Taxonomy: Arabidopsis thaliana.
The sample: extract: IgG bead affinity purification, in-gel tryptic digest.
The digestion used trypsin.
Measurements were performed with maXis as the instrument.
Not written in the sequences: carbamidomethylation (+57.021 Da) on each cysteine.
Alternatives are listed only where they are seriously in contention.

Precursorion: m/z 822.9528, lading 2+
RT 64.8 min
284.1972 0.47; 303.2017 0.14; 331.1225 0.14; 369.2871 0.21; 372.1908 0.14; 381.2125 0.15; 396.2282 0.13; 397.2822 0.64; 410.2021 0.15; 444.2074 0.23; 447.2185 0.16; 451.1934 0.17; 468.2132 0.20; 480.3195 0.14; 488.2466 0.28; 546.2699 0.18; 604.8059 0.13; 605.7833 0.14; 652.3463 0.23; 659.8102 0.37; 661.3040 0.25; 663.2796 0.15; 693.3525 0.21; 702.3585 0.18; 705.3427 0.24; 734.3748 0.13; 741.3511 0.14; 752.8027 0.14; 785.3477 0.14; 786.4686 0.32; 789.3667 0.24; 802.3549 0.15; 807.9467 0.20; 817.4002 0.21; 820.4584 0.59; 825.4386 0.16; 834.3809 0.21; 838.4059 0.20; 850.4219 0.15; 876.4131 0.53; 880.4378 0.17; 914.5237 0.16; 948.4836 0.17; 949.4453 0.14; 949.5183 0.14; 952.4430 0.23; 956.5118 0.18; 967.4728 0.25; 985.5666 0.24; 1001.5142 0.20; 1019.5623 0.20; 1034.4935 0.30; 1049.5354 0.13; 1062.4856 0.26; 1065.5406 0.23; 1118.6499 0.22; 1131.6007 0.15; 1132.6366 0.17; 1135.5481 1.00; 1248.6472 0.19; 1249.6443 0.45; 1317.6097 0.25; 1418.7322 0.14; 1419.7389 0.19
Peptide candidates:
#1 ILGLITSLESNLEDK	possible
#2 LLGLITSLESNLEDK	possible
The I/L forms fit the peaks equally well.
Labelled peaks (first sequence):
705.3427  y6
834.3809  y7
1034.4935  y9
1135.5481  y10
1248.6472  y11
1418.7322  y13
284.1972  b3
397.2822  b4
369.2871  a4
331.1225  internal ESN
444.2074  internal LESN
1419.7389  y13 M+1